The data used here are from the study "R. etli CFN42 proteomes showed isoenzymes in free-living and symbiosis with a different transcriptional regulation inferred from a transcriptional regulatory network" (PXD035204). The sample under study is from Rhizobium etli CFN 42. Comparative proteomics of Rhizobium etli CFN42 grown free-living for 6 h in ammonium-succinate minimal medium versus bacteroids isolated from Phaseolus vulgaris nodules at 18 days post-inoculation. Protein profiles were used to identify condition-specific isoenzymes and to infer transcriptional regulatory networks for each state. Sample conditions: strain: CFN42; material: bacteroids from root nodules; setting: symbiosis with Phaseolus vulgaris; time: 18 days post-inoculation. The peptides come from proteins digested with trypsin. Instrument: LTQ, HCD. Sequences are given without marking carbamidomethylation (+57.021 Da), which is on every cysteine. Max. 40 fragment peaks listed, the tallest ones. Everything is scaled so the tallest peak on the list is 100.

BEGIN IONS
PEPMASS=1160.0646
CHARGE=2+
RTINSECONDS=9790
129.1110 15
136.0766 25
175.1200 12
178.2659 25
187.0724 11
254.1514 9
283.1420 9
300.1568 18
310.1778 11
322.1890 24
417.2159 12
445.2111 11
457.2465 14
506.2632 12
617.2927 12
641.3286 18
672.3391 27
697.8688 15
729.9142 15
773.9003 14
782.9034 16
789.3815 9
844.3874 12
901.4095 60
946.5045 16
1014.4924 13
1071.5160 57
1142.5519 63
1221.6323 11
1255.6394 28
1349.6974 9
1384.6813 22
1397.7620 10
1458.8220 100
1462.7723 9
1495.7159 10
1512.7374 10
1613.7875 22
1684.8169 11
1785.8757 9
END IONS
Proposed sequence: EGIYATATQEIAGLGGDSQFYK [0.99]
Calculated monoisotopic mass: 2318.1067 Da
Explained intensity: 57%
Cleavages seen: 16 of 21
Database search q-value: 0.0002
Protein match: Outer membrane protein assembly factor BamA (omp1, Q2K8Y0)
Protein positions: 591-612
Organism: Rhizobium etli
Observed mass: 2318.115 Da
Residues the ladder does not order: E1-G2, Y4-A5, G16-D17, S18-Q19, Y21-K22
Marked peaks:
imm Y: 136.0766
b2: 187.0724
b3: 300.1568
y2: 310.1778
b4-H2O: 445.2111
y3: 457.2465
b6-H2O: 617.2927
y5: 672.3391
b8-H2O: 789.3815
y7: 844.3874
y8: 901.4095
y9: 1014.4924
y10: 1071.5160
y11: 1142.5519
y12: 1255.6394
y13: 1384.6813
y14-NH3: 1495.7159
y14: 1512.7374
y15: 1613.7875
y16: 1684.8169
y17: 1785.8757